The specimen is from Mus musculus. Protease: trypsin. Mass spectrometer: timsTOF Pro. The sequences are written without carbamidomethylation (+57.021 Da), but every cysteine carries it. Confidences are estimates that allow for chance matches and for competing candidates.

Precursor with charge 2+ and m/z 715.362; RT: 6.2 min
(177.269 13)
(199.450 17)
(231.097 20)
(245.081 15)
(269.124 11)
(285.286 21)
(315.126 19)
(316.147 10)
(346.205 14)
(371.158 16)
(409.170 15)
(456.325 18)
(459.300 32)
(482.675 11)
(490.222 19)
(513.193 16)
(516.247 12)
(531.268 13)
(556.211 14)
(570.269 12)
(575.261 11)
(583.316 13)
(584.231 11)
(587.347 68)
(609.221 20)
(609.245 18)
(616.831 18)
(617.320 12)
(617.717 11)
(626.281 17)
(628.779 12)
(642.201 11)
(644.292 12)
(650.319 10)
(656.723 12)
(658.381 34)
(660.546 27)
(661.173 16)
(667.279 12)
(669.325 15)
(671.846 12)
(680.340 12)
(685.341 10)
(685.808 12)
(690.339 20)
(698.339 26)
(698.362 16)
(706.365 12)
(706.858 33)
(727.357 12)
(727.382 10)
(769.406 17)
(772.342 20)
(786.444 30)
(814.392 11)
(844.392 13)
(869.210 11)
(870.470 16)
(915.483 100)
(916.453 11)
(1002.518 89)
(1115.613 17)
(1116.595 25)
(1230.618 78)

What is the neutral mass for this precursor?
1428.709 Da, obtained as 2 × (m/z − 1.00728).

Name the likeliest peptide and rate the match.
AQDLSEQAGALQAK
Chance of being right: 99%

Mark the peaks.
b3 = 315.126, internal DLS = 316.147, y3 = 346.205, y4 = 459.300, y6 = 587.347, b6-H2O = 626.281, b6 = 644.292, y7 = 658.381, precursor-H2O++ = 706.365, precursor-NH3++ = 706.858, y8-NH3 = 769.406, b7 = 772.342, y8 = 786.444, y9 = 915.483, y10 = 1002.518, y11 = 1115.613, y12 = 1230.618

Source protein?
RIMS-binding protein 3 (Rimbp3, Q3V0F0), residues 452 to 465.

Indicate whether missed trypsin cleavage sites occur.
No.